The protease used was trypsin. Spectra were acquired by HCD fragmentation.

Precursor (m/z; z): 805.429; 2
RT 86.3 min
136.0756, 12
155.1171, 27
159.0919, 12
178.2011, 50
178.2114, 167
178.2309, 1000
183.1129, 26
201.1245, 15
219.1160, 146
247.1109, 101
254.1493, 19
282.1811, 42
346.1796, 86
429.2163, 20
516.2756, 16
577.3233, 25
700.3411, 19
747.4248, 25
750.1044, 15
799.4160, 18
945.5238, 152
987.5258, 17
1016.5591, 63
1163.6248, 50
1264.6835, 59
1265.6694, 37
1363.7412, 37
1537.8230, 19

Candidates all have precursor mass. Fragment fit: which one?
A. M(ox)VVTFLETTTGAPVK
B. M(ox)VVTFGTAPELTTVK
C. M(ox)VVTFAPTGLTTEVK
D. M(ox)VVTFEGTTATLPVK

(C)

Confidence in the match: 0.99
Ions assigned: {"577.3233": "y5", "747.4248": "y7", "945.5238": "y9", "1016.5591": "y10", "1163.6248": "y11", "1264.6835": "y12", "1363.7412": "y13", "247.1109": "b2", "346.1796": "b3", "183.1129": "b2-CH4SO", "282.1811": "b3-CH4SO", "429.2163": "b4-H2O", "219.1160": "a2"}